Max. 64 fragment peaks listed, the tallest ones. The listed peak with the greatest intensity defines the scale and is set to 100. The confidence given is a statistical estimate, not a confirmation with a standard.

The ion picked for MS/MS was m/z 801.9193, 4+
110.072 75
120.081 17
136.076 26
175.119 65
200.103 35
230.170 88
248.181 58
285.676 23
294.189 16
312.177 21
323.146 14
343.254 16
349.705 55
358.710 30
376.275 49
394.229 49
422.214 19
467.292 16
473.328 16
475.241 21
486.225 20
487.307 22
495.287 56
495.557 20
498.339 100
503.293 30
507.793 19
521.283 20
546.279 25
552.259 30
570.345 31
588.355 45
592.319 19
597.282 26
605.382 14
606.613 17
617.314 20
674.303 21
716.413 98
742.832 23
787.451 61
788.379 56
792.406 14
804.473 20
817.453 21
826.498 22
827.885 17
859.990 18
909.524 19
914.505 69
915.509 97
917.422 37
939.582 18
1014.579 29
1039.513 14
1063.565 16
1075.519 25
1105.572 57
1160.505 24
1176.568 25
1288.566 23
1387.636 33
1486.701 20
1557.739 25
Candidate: (tmt)-LSGTQAQVLGLVNHAVVQNEEGNAAYHR
Certainty: confident, 99%
Modified residues: a TMT 6/10/11-plex tag on the N-terminus; Calculated monoisotopic mass: 3203.6639 Da; Source protein: Enoyl-CoA hydratase domain containing 2 (ECHDC2, A0A9L0TC76); Location: 231-258; Organism: Equus caballus; Precursor neutral mass: 3203.648 Da
Peak assignments:
175.119  y1
312.177  y2
475.241  y3
546.279  y4
617.314  y5
788.379  y7
917.422  y8
1160.505  y10
1288.566  y11
1387.636  y12
1486.701  y13
1557.739  y14
1039.513  y19(2+)
343.254  b1
487.307  b3
588.355  b4
716.413  b5
787.451  b6
915.509  b7
1014.579  b8
859.990  b15(2+)
909.524  b16(2+)
570.345  b4-H2O
200.103  internal QA
323.146  internal NHA
422.214  internal VNHA
110.072  H immonium
136.076  Y immonium
230.170  intact tag

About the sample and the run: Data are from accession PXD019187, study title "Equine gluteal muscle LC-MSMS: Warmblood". The specimen is from Equus caballus. Conditions of this sample: strain: Warmblood; material: gluteus medius muscle; mixed groups: myofibrillar myopathy and control horses in one TMT10 set; extract: RIPA buffer protein extract, tryptic peptides. Proteolysis: trypsin. MS used: Q Exactive HF.